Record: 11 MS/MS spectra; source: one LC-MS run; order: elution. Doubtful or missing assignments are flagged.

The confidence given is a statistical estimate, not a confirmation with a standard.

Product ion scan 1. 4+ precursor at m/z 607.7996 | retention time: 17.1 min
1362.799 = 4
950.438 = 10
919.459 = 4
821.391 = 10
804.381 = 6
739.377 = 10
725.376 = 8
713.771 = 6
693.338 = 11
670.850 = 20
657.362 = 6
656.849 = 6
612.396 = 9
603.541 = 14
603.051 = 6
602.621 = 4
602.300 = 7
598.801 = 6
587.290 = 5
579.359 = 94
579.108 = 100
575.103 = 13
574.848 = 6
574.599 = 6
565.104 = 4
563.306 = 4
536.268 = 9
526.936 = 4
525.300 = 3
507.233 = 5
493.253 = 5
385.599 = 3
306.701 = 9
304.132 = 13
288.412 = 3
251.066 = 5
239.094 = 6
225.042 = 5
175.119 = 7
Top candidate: LRRELEEQASQHEQSVNSMR picked at isotope +1 (0.90)
Monoisotopic mass: 2426.1721 Da
Fragment assignments:
1362.799 = 4 = ?
950.438 = 10 = y8
919.459 = 4 = ?
821.391 = 10 = y7
804.381 = 6 = ?
739.377 = 10 = b12²⁺
725.376 = 8 = ?
713.771 = 6 = ?
693.338 = 11 = y6
670.850 = 20 = b11²⁺
657.362 = 6 = ?
656.849 = 6 = ?
612.396 = 9 = ?
603.541 = 14 = ?
603.051 = 6 = prec-H2O⁴⁺
602.621 = 4 = ?
602.300 = 7 = ?
598.801 = 6 = ?
587.290 = 5 = ?
579.359 = 94 = ?
579.108 = 100 = ?
575.103 = 13 = ?
574.848 = 6 = ?
574.599 = 6 = ?
565.104 = 4 = ?
563.306 = 4 = b9²⁺
536.268 = 9 = b13³⁺
526.936 = 4 = ?
525.300 = 3 = ?
507.233 = 5 = y4
493.253 = 5 = b12³⁺
385.599 = 3 = ?
306.701 = 9 = ?
304.132 = 13 = ?
288.412 = 3 = ?
251.066 = 5 = ?
239.094 = 6 = ?
225.042 = 5 = ?
175.119 = 7 = y1

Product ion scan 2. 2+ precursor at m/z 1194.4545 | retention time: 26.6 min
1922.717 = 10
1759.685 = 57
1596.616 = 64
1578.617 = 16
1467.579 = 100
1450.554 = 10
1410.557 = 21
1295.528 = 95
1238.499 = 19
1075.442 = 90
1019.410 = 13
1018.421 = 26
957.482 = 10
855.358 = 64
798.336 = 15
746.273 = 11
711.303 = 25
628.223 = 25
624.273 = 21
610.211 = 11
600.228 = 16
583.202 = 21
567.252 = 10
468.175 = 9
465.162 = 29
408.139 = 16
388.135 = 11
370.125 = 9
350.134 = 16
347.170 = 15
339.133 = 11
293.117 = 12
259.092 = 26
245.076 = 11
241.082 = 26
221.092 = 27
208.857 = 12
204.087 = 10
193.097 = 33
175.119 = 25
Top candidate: GYEDYYEGDGYGYGSSGGYGDR picked at isotope +1 (0.99)
Monoisotopic mass: 2385.8934 Da
Fragment assignments:
1922.717 = 10 = ?
1759.685 = 57 = y17
1596.616 = 64 = y16
1578.617 = 16 = y16-H2O
1467.579 = 100 = y15
1450.554 = 10 = y15-NH3
1410.557 = 21 = y14
1295.528 = 95 = y13
1238.499 = 19 = y12
1075.442 = 90 = y11
1019.410 = 13 = ?
1018.421 = 26 = y10
957.482 = 10 = ?
855.358 = 64 = y9
798.336 = 15 = y8
746.273 = 11 = ?
711.303 = 25 = y7
628.223 = 25 = b5
624.273 = 21 = y6
610.211 = 11 = b5-H2O
600.228 = 16 = a5
583.202 = 21 = ?
567.252 = 10 = y5
468.175 = 9 = ?
465.162 = 29 = b4
408.139 = 16 = internal YED
388.135 = 11 = ?
370.125 = 9 = ?
350.134 = 16 = b3
347.170 = 15 = y3
339.133 = 11 = ?
293.117 = 12 = ?
259.092 = 26 = ?
245.076 = 11 = internal ED
241.082 = 26 = ?
221.092 = 27 = b2
208.857 = 12 = ?
204.087 = 10 = ?
193.097 = 33 = a2
175.119 = 25 = y1

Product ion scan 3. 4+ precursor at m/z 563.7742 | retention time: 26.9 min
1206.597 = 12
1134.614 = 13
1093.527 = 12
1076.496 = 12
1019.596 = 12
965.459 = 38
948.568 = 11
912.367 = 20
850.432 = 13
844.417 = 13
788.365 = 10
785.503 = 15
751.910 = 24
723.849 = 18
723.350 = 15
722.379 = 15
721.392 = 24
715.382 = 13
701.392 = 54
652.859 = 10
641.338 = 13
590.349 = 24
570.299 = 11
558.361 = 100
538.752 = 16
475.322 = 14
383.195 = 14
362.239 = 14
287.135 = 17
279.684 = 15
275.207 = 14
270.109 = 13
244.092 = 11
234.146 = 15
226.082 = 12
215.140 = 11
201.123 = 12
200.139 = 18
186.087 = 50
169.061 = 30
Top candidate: AKQNQAM[+15.9949]QELQDEMDSLKK picked at isotope +1 (0.99)
Monoisotopic mass: 2250.0620 Da
Fragment assignments:
1206.597 = 12 = y10
1134.614 = 13 = ?
1093.527 = 12 = y9
1076.496 = 12 = y9-NH3
1019.596 = 12 = ?
965.459 = 38 = y8
948.568 = 11 = ?
912.367 = 20 = ?
850.432 = 13 = y7
844.417 = 13 = ?
788.365 = 10 = b7
785.503 = 15 = ?
751.910 = 24 = ?
723.849 = 18 = y12-NH3²⁺
723.350 = 15 = y12-H2O²⁺
722.379 = 15 = ?
721.392 = 24 = y6
715.382 = 13 = ?
701.392 = 54 = ?
652.859 = 10 = ?
641.338 = 13 = b6
590.349 = 24 = y5
570.299 = 11 = b5
558.361 = 100 = ?
538.752 = 16 = y9-NH3²⁺
475.322 = 14 = y4
383.195 = 14 = ?
362.239 = 14 = ?
287.135 = 17 = ?
279.684 = 15 = ?
275.207 = 14 = y2
270.109 = 13 = ?
244.092 = 11 = ?
234.146 = 15 = ?
226.082 = 12 = ?
215.140 = 11 = ?
201.123 = 12 = ?
200.139 = 18 = b2
186.087 = 50 = ?
169.061 = 30 = ?

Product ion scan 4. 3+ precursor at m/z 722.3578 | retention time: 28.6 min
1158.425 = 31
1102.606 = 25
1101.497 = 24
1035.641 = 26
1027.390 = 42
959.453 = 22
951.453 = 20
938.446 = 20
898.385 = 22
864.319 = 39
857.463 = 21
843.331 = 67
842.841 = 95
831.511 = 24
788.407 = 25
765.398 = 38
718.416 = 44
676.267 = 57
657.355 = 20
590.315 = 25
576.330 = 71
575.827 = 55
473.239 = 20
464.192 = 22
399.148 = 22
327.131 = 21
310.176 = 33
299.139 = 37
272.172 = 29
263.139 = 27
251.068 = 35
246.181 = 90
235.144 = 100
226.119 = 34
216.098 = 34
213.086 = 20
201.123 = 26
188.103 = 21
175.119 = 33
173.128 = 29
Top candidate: NTEDKFYYGDVLKQTDVK picked at isotope +2 (0.90)
Monoisotopic mass: 2162.0532 Da
Fragment assignments:
1158.425 = 31 = ?
1102.606 = 25 = y10
1101.497 = 24 = ?
1035.641 = 26 = ?
1027.390 = 42 = ?
959.453 = 22 = b16²⁺
951.453 = 20 = ?
938.446 = 20 = ?
898.385 = 22 = b7
864.319 = 39 = ?
857.463 = 21 = ?
843.331 = 67 = ?
842.841 = 95 = ?
831.511 = 24 = ?
788.407 = 25 = y13²⁺
765.398 = 38 = ?
718.416 = 44 = y6
676.267 = 57 = ?
657.355 = 20 = ?
590.315 = 25 = y5
576.330 = 71 = ?
575.827 = 55 = ?
473.239 = 20 = internal KQTD
464.192 = 22 = ?
399.148 = 22 = ?
327.131 = 21 = b3-H2O
310.176 = 33 = ?
299.139 = 37 = ?
272.172 = 29 = ?
263.139 = 27 = ?
251.068 = 35 = ?
246.181 = 90 = y2
235.144 = 100 = ?
226.119 = 34 = ?
216.098 = 34 = b2
213.086 = 20 = ?
201.123 = 26 = ?
188.103 = 21 = a2
175.119 = 33 = ?
173.128 = 29 = ?

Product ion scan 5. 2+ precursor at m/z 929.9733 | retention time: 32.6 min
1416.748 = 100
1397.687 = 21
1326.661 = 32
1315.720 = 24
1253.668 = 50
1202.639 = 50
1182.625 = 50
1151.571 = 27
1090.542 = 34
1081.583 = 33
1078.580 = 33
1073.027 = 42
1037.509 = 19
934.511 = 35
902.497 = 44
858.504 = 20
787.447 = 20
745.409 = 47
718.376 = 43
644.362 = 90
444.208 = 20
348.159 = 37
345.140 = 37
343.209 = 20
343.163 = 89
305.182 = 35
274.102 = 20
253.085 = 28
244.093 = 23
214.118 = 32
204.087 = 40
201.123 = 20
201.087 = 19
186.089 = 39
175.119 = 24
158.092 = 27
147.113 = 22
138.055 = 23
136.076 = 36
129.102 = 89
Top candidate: VNEVYATFFTSKQPAR picked at isotope +1 (0.99)
Monoisotopic mass: 1856.9421 Da
Fragment assignments:
1416.748 = 100 = y12
1397.687 = 21 = ?
1326.661 = 32 = ?
1315.720 = 24 = ?
1253.668 = 50 = y11
1202.639 = 50 = ?
1182.625 = 50 = y10
1151.571 = 27 = ?
1090.542 = 34 = ?
1081.583 = 33 = y9
1078.580 = 33 = ?
1073.027 = 42 = ?
1037.509 = 19 = ?
934.511 = 35 = y8
902.497 = 44 = ?
858.504 = 20 = ?
787.447 = 20 = y7
745.409 = 47 = ?
718.376 = 43 = ?
644.362 = 90 = ?
444.208 = 20 = ?
348.159 = 37 = ?
345.140 = 37 = ?
343.209 = 20 = y3
343.163 = 89 = b3
305.182 = 35 = ?
274.102 = 20 = ?
253.085 = 28 = ?
244.093 = 23 = ?
214.118 = 32 = b2
204.087 = 40 = ?
201.123 = 20 = ?
201.087 = 19 = ?
186.089 = 39 = ?
175.119 = 24 = y1
158.092 = 27 = y1-NH3
147.113 = 22 = ?
138.055 = 23 = ?
136.076 = 36 = immonium Y
129.102 = 89 = ?

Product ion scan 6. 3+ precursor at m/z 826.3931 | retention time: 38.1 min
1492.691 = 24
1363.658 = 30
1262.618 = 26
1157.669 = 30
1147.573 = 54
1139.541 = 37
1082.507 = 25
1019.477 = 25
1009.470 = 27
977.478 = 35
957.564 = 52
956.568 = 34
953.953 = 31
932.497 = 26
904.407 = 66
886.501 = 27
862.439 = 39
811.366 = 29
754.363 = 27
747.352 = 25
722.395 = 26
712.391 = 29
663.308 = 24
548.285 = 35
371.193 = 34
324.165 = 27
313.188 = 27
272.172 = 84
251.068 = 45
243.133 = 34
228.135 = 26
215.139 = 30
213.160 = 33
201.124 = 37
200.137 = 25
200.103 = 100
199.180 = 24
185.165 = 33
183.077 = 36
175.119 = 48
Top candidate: AQLEQVWEETDGLDAKDFEPR picked at isotope +1 (0.98)
Monoisotopic mass: 2475.1554 Da
Fragment assignments:
1492.691 = 24 = y13
1363.658 = 30 = y12
1262.618 = 26 = y11
1157.669 = 30 = ?
1147.573 = 54 = y10
1139.541 = 37 = ?
1082.507 = 25 = y18²⁺
1019.477 = 25 = ?
1009.470 = 27 = y17-NH3²⁺
977.478 = 35 = y8
957.564 = 52 = ?
956.568 = 34 = ?
953.953 = 31 = y16²⁺
932.497 = 26 = ?
904.407 = 66 = y15²⁺
886.501 = 27 = ?
862.439 = 39 = y7
811.366 = 29 = y14²⁺
754.363 = 27 = ?
747.352 = 25 = ?
722.395 = 26 = ?
712.391 = 29 = ?
663.308 = 24 = y5
548.285 = 35 = y4
371.193 = 34 = internal QLE
324.165 = 27 = ?
313.188 = 27 = b3
272.172 = 84 = y2
251.068 = 45 = ?
243.133 = 34 = internal LE
228.135 = 26 = internal QV
215.139 = 30 = internal LE-CO
213.160 = 33 = ?
201.124 = 37 = ?
200.137 = 25 = ?
200.103 = 100 = b2
199.180 = 24 = ?
185.165 = 33 = ?
183.077 = 36 = b2-NH3
175.119 = 48 = y1

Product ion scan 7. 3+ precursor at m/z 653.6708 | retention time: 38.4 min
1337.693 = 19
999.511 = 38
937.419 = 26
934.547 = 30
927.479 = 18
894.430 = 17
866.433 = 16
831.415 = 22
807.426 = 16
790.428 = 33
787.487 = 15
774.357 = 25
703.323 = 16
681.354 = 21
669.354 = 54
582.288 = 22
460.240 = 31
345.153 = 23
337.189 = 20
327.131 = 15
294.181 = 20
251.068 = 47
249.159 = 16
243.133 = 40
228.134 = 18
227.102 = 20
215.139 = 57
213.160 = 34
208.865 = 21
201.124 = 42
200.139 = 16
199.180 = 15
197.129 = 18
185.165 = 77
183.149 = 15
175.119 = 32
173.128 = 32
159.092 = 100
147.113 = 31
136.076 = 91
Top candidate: TGWYLPELAHPYHVFK picked at isotope +1 (0.90)
Monoisotopic mass: 1956.9887 Da
Fragment assignments:
1337.693 = 19 = y11
999.511 = 38 = ?
937.419 = 26 = ?
934.547 = 30 = ?
927.479 = 18 = y7
894.430 = 17 = ?
866.433 = 16 = ?
831.415 = 22 = ?
807.426 = 16 = y13²⁺
790.428 = 33 = y6
787.487 = 15 = ?
774.357 = 25 = ?
703.323 = 16 = ?
681.354 = 21 = ?
669.354 = 54 = y11²⁺
582.288 = 22 = ?
460.240 = 31 = ?
345.153 = 23 = b3
337.189 = 20 = ?
327.131 = 15 = ?
294.181 = 20 = y2
251.068 = 47 = ?
249.159 = 16 = ?
243.133 = 40 = ?
228.134 = 18 = ?
227.102 = 20 = ?
215.139 = 57 = ?
213.160 = 34 = ?
208.865 = 21 = ?
201.124 = 42 = ?
200.139 = 16 = ?
199.180 = 15 = ?
197.129 = 18 = y3²⁺
185.165 = 77 = ?
183.149 = 15 = ?
175.119 = 32 = ?
173.128 = 32 = ?
159.092 = 100 = immonium W
147.113 = 31 = y1
136.076 = 91 = immonium Y

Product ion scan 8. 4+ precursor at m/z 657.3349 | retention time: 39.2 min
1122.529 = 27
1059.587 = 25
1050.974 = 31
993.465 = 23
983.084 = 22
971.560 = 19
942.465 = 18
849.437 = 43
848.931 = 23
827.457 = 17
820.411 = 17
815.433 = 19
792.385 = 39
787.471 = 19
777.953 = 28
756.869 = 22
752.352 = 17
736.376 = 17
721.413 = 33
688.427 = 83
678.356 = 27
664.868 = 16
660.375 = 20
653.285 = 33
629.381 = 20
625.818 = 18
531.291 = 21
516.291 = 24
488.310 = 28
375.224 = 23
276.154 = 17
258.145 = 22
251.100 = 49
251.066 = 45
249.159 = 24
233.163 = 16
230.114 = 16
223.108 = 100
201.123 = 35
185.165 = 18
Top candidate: VTHDEAVNEFHKAEETVSLLVEK picked at isotope +2 (0.75) or VTHDEAVN[+0.9840]EFHKAEETVSLLVEK picked at isotope +1 (0.10)
Fragment assignments (best match):
1122.529 = 27 = ?
1059.587 = 25 = ?
1050.974 = 31 = ?
993.465 = 23 = ?
983.084 = 22 = ?
971.560 = 19 = ?
942.465 = 18 = ?
849.437 = 43 = ?
848.931 = 23 = ?
827.457 = 17 = ?
820.411 = 17 = ?
815.433 = 19 = y14²⁺
792.385 = 39 = ?
787.471 = 19 = ?
777.953 = 28 = ?
756.869 = 22 = ?
752.352 = 17 = b7
736.376 = 17 = ?
721.413 = 33 = ?
688.427 = 83 = y6
678.356 = 27 = ?
664.868 = 16 = y12-NH3²⁺
660.375 = 20 = ?
653.285 = 33 = b6
629.381 = 20 = ?
625.818 = 18 = ?
531.291 = 21 = ?
516.291 = 24 = ?
488.310 = 28 = y4
375.224 = 23 = y3
276.154 = 17 = y2
258.145 = 22 = y2-H2O
251.100 = 49 = ?
251.066 = 45 = ?
249.159 = 24 = ?
233.163 = 16 = ?
230.114 = 16 = ?
223.108 = 100 = ?
201.123 = 35 = b2
185.165 = 18 = ?

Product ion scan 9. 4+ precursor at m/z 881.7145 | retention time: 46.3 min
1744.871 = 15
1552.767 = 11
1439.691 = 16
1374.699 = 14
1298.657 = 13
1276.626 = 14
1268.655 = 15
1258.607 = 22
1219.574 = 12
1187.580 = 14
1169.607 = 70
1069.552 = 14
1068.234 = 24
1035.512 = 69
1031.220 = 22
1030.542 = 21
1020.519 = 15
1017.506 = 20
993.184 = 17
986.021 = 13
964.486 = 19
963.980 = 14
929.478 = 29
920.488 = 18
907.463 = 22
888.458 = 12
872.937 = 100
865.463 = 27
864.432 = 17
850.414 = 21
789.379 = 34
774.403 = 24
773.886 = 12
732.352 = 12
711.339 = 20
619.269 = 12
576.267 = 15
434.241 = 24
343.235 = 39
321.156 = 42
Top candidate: EVTGRYTLDPGSYLIIPTTFEPNHTGEFIVR picked at isotope +1 (0.90)
Monoisotopic mass: 3521.7831 Da
Fragment assignments:
1744.871 = 15 = y15
1552.767 = 11 = b14
1439.691 = 16 = b13
1374.699 = 14 = ?
1298.657 = 13 = y11
1276.626 = 14 = b12
1268.655 = 15 = ?
1258.607 = 22 = b12-H2O
1219.574 = 12 = ?
1187.580 = 14 = ?
1169.607 = 70 = y10
1069.552 = 14 = ?
1068.234 = 24 = ?
1035.512 = 69 = b9
1031.220 = 22 = ?
1030.542 = 21 = b19-H2O²⁺
1020.519 = 15 = ?
1017.506 = 20 = b9-H2O
993.184 = 17 = ?
986.021 = 13 = y17²⁺
964.486 = 19 = ?
963.980 = 14 = ?
929.478 = 29 = y16²⁺
920.488 = 18 = b8
907.463 = 22 = ?
888.458 = 12 = ?
872.937 = 100 = y15²⁺
865.463 = 27 = ?
864.432 = 17 = y15-NH3²⁺
850.414 = 21 = ?
789.379 = 34 = ?
774.403 = 24 = ?
773.886 = 12 = y13²⁺
732.352 = 12 = ?
711.339 = 20 = b13-H2O²⁺
619.269 = 12 = ?
576.267 = 15 = internal PTTFE
434.241 = 24 = ?
343.235 = 39 = ?
321.156 = 42 = ?

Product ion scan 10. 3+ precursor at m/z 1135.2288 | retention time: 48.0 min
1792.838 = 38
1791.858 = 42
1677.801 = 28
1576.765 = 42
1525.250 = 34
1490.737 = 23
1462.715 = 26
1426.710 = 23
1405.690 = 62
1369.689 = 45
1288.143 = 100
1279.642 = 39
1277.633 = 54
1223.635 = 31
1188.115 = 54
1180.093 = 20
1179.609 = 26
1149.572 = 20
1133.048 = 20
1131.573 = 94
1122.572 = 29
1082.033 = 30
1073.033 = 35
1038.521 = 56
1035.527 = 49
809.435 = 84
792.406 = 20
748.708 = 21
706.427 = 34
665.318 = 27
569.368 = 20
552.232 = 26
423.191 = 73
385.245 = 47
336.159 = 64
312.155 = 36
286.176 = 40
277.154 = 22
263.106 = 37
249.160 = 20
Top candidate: TAIVIAHCPEGGQQGNTNKGVSVIAEYLESLGM[+15.9949] picked at isotope +1 (0.90)
Fragment assignments:
1792.838 = 38 = ?
1791.858 = 42 = b18
1677.801 = 28 = b17
1576.765 = 42 = b16
1525.250 = 34 = b30-H2O²⁺
1490.737 = 23 = b29²⁺
1462.715 = 26 = b15
1426.710 = 23 = y13
1405.690 = 62 = b14
1369.689 = 45 = b27²⁺
1288.143 = 100 = b26²⁺
1279.642 = 39 = b26-NH3²⁺
1277.633 = 54 = b13
1223.635 = 31 = b25²⁺
1188.115 = 54 = b24²⁺
1180.093 = 20 = ?
1179.609 = 26 = b24-NH3²⁺
1149.572 = 20 = b12
1133.048 = 20 = ?
1131.573 = 94 = b23²⁺
1122.572 = 29 = b23-H2O²⁺
1082.033 = 30 = b22²⁺
1073.033 = 35 = b22-H2O²⁺
1038.521 = 56 = b21²⁺
1035.527 = 49 = b10
809.435 = 84 = b8
792.406 = 20 = ?
748.708 = 21 = ?
706.427 = 34 = b7
665.318 = 27 = y6
569.368 = 20 = b6
552.232 = 26 = y5
423.191 = 73 = y4
385.245 = 47 = b4
336.159 = 64 = y3
312.155 = 36 = ?
286.176 = 40 = b3
277.154 = 22 = internal YL
263.106 = 37 = ?
249.160 = 20 = internal YL-CO

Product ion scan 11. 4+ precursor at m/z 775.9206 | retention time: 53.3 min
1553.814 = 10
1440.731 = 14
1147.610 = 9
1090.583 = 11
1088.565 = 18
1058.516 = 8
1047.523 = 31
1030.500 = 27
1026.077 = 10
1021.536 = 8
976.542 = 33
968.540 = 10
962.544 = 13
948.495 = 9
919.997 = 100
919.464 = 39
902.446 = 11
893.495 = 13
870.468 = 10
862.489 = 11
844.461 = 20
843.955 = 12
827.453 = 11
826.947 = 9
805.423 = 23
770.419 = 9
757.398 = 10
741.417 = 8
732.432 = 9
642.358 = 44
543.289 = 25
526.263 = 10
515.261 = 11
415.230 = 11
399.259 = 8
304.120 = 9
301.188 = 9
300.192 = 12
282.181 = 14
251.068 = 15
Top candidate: VSLVLNDKVLRDELEDLVQNYVQNGPK picked at isotope +3 (0.99)
Monoisotopic mass: 3096.6455 Da
Fragment assignments:
1553.814 = 10 = ?
1440.731 = 14 = ?
1147.610 = 9 = ?
1090.583 = 11 = ?
1088.565 = 18 = ?
1058.516 = 8 = ?
1047.523 = 31 = y9
1030.500 = 27 = y9-NH3
1026.077 = 10 = b18²⁺
1021.536 = 8 = ?
976.542 = 33 = b17²⁺
968.540 = 10 = ?
962.544 = 13 = ?
948.495 = 9 = ?
919.997 = 100 = b16²⁺
919.464 = 39 = y8
902.446 = 11 = y8-NH3
893.495 = 13 = ?
870.468 = 10 = ?
862.489 = 11 = b15²⁺
844.461 = 20 = ?
843.955 = 12 = ?
827.453 = 11 = ?
826.947 = 9 = ?
805.423 = 23 = y7
770.419 = 9 = ?
757.398 = 10 = ?
741.417 = 8 = b7
732.432 = 9 = ?
642.358 = 44 = y6
543.289 = 25 = y5
526.263 = 10 = y5-NH3
515.261 = 11 = ?
415.230 = 11 = y4
399.259 = 8 = b4
304.120 = 9 = ?
301.188 = 9 = y3
300.192 = 12 = b3
282.181 = 14 = b3-H2O
251.068 = 15 = ?

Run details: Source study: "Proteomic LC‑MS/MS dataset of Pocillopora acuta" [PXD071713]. Material from Pocillopora acuta was analysed. Experimental condition: material: whole larvae (pool of 10); time: planula larva. Digestion of the proteins employed trypsin. MS2 spectra: HCD, acquired on Q Exactive HF.